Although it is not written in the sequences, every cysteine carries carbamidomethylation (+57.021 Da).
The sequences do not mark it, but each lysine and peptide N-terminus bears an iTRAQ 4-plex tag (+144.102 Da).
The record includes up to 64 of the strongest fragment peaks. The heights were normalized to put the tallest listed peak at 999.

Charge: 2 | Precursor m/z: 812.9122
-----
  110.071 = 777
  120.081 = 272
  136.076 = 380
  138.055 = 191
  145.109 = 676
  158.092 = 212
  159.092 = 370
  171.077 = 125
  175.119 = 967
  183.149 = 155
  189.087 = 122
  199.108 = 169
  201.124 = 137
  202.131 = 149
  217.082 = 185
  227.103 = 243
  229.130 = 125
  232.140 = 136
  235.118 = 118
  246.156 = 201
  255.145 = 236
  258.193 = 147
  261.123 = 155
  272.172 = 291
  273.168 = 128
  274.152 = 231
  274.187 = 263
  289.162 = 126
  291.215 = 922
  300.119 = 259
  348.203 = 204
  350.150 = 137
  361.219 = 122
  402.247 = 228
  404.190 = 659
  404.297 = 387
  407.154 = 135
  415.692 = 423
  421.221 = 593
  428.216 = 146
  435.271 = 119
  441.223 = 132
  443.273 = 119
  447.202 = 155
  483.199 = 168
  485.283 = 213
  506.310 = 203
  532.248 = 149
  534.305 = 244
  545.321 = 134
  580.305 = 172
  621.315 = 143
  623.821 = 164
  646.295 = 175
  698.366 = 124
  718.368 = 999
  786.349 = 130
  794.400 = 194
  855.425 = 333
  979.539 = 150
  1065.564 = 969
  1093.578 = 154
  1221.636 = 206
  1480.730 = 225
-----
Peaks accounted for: y1 +R 175.119 | y2 +A 246.156 | y4 +WL 545.321 | y8 979.539 | y9 +N 1093.578 | y10 +Q 1221.636 | b1 +G 202.131 | b2 +S 289.162 | b3 +D 404.190 | b4 +Q 532.248 | b5 +N 646.295 | y1-NH3 158.092 | y2-NH3 229.130 | b7-H2O 786.349 | imm. Y 136.076 | imm. W 159.092 | intact tag 145.109
Candidates, best first:
1. GSDQNASLYWLAR	almost certain
PTMs: only the fixed ones | Chemical formula: C69[13C]3H109N20[15N]O22 | Theoretical neutral mass: 1623.8127 Da | Matched intensity: 29% | Protein match: ATPase WRNIP1 (Wrnip1, Q91XU0) | Residues the ladder does not order: A6-Y9, W10-L11

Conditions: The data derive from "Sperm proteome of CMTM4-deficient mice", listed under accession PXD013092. The sample under study is from Mus musculus. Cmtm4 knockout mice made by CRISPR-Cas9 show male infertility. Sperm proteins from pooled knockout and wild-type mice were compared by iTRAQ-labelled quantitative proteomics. The sample: material: sperm; itraq mix: Cmtm4 knockout and wild type. Proteins were cut into peptides with trypsin. Analysis was carried out on Q Exactive.